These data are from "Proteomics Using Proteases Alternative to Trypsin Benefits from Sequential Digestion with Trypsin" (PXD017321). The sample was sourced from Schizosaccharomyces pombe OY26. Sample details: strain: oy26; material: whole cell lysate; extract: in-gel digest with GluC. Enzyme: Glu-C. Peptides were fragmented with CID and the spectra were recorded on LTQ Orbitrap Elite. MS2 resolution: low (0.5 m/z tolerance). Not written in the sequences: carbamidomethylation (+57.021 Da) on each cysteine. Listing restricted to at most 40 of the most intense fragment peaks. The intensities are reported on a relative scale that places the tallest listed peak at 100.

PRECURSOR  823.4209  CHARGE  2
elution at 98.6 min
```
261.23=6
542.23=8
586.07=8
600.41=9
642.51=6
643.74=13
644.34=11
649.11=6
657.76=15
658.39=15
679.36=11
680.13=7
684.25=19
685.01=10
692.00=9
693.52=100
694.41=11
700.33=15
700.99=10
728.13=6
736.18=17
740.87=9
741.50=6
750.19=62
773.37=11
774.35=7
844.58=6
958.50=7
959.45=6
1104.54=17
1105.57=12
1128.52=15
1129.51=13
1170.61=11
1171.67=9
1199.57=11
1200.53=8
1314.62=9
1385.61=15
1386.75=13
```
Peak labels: 693.52: b13++; 750.19: b14++; 1104.54: y10; 1128.52: b10; 657.76: b12++; 1385.61: b13; 1129.51: b10 isotope; 1386.75: b13 isotope; 1105.57: y10 isotope; 1199.57: b11; 700.99: y12-H2O++; 600.41: b11++; 1314.62: b12; 1200.53: b11 isotope; 542.23: b5; 958.50: b8; 844.58: y8; 261.23: y2
Likeliest peptide: GVAQWPYRAVADAIE (confidence 0.99)
Mods: none
Elemental formula: C75H112N20O22
Calculated mass: 1644.8260 Da
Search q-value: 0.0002
Source protein: T-complex protein 1 subunit gamma (cct3, O74341)
Position in protein: 429-443
Residues the ladder does not order: G1-W5, P6-Y7, A9-V10